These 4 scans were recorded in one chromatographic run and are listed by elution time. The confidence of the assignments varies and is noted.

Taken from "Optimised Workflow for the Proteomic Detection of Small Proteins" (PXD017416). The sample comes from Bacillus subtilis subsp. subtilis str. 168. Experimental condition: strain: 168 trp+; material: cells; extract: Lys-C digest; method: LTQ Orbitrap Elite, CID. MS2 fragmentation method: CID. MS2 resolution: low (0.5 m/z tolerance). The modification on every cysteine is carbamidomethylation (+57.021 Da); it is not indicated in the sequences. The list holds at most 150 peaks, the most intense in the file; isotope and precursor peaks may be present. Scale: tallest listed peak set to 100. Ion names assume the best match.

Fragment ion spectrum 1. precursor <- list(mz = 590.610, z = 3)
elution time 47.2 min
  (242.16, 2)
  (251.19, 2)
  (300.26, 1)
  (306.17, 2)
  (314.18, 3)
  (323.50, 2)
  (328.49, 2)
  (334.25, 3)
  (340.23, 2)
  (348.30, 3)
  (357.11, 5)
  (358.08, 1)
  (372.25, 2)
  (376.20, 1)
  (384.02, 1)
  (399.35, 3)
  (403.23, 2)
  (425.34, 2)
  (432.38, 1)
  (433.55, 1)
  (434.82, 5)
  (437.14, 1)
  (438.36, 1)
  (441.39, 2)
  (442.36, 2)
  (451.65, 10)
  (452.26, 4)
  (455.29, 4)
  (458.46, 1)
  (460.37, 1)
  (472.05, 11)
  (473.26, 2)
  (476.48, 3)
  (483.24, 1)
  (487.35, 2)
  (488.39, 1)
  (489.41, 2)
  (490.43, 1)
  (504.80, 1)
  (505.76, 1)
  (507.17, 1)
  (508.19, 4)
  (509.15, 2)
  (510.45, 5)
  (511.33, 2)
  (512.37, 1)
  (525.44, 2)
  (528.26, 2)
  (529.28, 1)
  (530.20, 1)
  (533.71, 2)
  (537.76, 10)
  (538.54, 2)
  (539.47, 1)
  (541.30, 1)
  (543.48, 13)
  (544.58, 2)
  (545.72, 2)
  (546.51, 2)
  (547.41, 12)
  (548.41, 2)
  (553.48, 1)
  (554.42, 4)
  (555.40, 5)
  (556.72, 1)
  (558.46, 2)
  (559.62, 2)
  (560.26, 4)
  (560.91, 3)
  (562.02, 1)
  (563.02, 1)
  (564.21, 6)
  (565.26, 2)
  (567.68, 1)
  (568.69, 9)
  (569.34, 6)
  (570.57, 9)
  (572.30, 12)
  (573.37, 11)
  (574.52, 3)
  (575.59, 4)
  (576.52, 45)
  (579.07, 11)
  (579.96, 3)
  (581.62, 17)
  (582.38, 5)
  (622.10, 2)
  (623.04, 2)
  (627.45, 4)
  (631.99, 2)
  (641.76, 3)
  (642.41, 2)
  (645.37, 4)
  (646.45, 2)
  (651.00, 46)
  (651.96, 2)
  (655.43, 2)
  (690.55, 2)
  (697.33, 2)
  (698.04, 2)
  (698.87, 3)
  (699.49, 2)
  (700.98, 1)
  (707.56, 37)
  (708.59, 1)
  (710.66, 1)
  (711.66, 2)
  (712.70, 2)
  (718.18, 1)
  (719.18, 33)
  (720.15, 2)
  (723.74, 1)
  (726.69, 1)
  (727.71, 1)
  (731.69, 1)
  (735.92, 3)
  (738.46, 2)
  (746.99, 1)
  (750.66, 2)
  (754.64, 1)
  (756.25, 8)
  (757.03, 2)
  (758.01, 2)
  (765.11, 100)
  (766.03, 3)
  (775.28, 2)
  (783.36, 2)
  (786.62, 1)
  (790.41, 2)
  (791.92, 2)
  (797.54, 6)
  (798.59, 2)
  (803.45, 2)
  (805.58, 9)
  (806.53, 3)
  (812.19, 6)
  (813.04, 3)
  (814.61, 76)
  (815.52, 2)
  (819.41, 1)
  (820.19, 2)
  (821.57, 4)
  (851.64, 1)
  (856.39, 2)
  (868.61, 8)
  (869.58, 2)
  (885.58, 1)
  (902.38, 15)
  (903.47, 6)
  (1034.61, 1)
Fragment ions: [(348.30, "y(4)"), (508.19, "y(5)"), (645.37, "y(6)"), (902.38, "y(8)"), (451.65, "y(8)++"), (651.00, "y(12)++"), (707.56, "y(13)++"), (472.05, "y(13)+++"), (765.11, "y(14)++"), (814.61, "y(15)++"), (543.48, "y(15)+++"), (242.16, "b(2)"), (797.54, "b(7)"), (868.61, "b(8)"), (756.25, "y(14)-H2O++ or y(14)-NH3++"), (805.58, "y(7) or y(15)-H2O++"), (509.15, "y(5) M+1"), (646.45, "y(6) M+1"), (798.59, "b(7) M+1"), (869.58, "b(8) M+1"), (903.47, "y(8) M+1")]
Proposed peptide: (carb)-VVDIGRNAPCHCGSGK (0.85)
Intensity explained: 46%; Backbone bonds with an ion: 9 of 15; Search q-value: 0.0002; Taxon: Bacillus subtilis

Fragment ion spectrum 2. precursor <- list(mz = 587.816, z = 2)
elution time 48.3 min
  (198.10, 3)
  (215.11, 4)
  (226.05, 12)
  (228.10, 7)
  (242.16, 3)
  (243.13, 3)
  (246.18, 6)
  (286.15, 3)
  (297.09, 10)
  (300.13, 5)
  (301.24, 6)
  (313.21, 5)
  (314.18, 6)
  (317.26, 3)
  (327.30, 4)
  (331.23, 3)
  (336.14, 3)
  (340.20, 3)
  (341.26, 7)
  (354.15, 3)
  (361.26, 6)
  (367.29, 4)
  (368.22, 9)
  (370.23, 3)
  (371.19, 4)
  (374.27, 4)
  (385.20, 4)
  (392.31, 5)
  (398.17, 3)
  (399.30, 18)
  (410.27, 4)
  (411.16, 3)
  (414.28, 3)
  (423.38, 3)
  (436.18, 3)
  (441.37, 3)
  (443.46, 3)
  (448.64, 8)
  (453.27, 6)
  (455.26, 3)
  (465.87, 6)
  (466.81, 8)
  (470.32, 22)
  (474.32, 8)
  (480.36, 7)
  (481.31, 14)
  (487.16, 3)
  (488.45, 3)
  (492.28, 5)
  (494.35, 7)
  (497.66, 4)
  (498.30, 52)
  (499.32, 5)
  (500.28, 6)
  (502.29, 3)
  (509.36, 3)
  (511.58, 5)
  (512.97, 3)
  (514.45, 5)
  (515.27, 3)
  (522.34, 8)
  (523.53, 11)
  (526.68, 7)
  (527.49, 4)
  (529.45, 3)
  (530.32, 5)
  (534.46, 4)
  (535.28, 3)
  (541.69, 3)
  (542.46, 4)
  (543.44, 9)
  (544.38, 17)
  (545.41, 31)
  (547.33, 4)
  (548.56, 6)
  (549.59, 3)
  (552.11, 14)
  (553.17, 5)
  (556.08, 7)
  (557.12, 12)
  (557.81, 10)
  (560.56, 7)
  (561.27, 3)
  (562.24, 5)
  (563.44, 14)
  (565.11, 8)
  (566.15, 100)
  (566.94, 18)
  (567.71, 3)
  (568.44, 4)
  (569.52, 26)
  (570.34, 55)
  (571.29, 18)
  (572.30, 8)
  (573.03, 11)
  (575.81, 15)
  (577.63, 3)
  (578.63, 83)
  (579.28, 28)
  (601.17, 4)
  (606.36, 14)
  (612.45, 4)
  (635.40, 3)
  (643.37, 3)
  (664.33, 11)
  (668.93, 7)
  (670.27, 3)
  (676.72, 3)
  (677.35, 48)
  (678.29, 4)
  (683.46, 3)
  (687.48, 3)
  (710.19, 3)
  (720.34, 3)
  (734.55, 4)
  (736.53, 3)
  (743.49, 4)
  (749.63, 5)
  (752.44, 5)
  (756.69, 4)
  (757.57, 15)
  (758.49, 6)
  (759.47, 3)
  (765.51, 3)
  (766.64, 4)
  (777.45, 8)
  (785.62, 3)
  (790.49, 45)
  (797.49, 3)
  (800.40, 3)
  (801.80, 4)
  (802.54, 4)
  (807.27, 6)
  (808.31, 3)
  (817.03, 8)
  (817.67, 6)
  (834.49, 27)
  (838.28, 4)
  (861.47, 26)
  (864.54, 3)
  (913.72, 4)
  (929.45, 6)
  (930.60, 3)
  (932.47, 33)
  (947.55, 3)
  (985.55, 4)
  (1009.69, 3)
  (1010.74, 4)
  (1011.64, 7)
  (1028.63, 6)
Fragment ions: [(246.18, "y(2)"), (361.26, "y(3)"), (492.28, "y(4)"), (606.36, "y(5)"), (677.35, "y(6)"), (790.49, "y(7)"), (861.47, "y(8)"), (932.47, "y(9)"), (243.13, "b(2)"), (314.18, "b(3)"), (385.20, "b(4)"), (498.30, "b(5)"), (683.46, "b(7)"), (929.45, "b(9)"), (1028.63, "b(10)"), (474.32, "y(4)-H2O"), (985.55, "y(10)-H2O"), (226.05, "b(2)-NH3"), (297.09, "b(3)-NH3"), (367.29, "b(4)-H2O"), (368.22, "b(4)-NH3"), (480.36, "b(5)-H2O"), (481.31, "b(5)-NH3"), (470.32, "a(5)"), (578.63, "precursor-H2O++"), (499.32, "b(5) M+1"), (678.29, "y(6) M+1"), (930.60, "b(9) M+1")]
Proposed peptide: (carb)-KAAALANMDVK (0.50); K(carb)AAALANMDVK (0.35)
Same sequence; the site is what is uncertain.
Taxon: Bacillus subtilis

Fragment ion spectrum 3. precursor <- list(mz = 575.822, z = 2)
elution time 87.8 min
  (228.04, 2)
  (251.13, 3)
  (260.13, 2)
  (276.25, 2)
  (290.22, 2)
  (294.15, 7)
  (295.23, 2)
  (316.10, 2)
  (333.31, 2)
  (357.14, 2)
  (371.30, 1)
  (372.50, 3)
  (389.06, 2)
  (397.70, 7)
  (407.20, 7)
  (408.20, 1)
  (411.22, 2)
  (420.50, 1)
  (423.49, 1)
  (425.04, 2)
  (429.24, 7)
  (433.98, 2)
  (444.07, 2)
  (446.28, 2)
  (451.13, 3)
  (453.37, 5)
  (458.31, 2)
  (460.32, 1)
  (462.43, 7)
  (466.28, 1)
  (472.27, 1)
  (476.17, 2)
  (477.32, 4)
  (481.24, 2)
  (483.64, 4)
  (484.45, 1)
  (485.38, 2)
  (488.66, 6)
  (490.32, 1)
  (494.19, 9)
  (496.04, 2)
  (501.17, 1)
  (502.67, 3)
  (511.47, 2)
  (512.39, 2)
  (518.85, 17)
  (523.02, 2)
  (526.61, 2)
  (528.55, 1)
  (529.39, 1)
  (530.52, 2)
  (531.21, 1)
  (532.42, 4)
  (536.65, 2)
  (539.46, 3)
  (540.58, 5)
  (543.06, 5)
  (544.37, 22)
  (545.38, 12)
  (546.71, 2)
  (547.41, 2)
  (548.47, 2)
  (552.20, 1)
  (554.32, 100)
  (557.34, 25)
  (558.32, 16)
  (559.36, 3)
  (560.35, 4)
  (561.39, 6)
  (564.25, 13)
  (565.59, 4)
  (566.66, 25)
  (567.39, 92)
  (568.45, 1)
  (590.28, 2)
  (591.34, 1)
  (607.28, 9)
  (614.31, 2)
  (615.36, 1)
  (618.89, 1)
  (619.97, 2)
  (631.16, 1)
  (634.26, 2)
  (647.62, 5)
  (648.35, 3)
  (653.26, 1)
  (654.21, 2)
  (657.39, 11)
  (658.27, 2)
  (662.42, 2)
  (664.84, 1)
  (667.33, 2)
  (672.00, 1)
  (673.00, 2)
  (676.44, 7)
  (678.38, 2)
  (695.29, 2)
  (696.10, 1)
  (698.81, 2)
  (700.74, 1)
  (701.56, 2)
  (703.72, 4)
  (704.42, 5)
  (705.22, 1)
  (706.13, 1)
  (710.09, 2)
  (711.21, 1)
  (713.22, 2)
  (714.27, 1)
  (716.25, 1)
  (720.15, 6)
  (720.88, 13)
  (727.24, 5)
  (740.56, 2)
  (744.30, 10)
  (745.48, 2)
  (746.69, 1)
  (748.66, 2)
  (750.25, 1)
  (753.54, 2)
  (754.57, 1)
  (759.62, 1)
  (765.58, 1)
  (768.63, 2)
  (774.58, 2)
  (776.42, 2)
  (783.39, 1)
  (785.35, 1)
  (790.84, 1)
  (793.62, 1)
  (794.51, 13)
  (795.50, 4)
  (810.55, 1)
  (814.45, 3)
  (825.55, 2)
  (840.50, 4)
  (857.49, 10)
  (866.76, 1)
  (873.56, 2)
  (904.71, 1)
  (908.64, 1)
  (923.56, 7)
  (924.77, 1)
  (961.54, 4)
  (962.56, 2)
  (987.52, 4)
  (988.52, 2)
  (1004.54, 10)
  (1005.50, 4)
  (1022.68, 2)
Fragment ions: [(294.15, "y(2)"), (407.20, "y(3)"), (544.37, "y(4)"), (657.39, "y(5)"), (794.51, "y(6)"), (923.56, "y(7)"), (518.85, "y(8)++"), (357.14, "b(3)"), (494.19, "b(4)"), (607.28, "b(5)"), (744.30, "b(6)"), (857.49, "b(7)"), (1004.54, "b(8)"), (276.25, "y(2)-H2O"), (566.66, "precursor-H2O++"), (408.20, "y(3) M+1"), (658.27, "y(5) M+1"), (745.48, "b(6) M+1"), (795.50, "y(6) M+1"), (1005.50, "b(8) M+1")]
Proposed peptide: (carb)-ALEHIHLFK (0.85)
Intensity explained: 24%; Backbone bonds with an ion: 8 of 8; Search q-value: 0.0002; Taxon: Bacillus subtilis

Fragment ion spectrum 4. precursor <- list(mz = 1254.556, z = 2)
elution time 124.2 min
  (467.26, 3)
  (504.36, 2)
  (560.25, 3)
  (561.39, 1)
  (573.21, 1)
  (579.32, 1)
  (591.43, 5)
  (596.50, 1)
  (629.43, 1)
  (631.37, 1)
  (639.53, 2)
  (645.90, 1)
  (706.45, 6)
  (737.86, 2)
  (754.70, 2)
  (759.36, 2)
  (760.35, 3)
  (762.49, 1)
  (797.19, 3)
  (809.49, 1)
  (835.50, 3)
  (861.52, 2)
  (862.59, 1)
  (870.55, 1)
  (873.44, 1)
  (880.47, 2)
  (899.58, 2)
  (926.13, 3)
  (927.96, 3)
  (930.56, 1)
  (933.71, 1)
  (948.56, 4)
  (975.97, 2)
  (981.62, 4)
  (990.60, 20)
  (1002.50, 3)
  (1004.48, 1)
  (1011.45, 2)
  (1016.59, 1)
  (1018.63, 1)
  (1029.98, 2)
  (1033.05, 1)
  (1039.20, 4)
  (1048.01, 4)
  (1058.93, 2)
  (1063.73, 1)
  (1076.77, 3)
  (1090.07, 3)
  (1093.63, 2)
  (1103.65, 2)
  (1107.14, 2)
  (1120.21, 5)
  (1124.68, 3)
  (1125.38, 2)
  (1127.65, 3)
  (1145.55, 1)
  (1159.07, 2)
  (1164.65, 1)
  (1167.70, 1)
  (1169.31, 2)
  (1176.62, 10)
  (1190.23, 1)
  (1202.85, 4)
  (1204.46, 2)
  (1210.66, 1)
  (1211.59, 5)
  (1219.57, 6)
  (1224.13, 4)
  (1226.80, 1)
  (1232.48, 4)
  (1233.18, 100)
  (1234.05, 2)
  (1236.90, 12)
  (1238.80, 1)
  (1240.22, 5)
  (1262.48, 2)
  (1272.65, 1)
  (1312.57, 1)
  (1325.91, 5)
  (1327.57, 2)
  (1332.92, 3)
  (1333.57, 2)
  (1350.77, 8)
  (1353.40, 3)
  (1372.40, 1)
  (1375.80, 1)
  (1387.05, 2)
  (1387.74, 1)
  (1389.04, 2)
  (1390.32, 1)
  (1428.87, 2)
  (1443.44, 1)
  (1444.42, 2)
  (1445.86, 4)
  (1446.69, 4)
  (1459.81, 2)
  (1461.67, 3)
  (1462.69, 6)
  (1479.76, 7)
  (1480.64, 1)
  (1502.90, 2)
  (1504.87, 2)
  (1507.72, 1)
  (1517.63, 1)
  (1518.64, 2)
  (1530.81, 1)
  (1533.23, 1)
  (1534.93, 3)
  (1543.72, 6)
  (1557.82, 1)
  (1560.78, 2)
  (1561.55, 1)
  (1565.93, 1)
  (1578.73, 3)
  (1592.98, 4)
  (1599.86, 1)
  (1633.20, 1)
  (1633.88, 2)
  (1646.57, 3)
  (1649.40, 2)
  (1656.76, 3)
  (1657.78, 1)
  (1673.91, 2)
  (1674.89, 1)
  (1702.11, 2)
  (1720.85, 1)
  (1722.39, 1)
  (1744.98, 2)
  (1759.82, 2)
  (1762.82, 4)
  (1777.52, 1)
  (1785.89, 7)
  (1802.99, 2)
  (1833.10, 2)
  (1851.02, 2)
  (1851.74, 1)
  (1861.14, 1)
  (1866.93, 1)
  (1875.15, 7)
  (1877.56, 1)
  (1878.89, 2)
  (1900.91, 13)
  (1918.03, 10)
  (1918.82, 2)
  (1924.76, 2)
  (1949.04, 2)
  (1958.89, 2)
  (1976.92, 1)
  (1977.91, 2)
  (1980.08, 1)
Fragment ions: [(591.43, "y(5)"), (706.45, "y(6)"), (835.50, "y(7)"), (948.56, "y(8)"), (1350.77, "y(11)"), (1479.76, "y(12)"), (1592.98, "y(13)"), (797.19, "y(13)++"), (861.52, "y(14)++"), (926.13, "y(15)++"), (990.60, "y(16)++"), (1076.77, "y(18)++"), (1120.21, "y(19)++"), (1176.62, "y(20)++"), (1445.86, "b(12)"), (1918.03, "b(16)"), (1461.67, "y(12)-H2O"), (1462.69, "y(12)-NH3"), (1543.72, "b(13)-NH3"), (1785.89, "b(15)-NH3"), (1900.91, "b(16)-NH3"), (1480.64, "y(12) M+1")]
Proposed peptide: (carb)-ILSGDEEEIEMRDLEDEEDAK (0.85)
Intensity explained: 26%; Backbone bonds with an ion: 14 of 20; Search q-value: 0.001; Taxon: Bacillus subtilis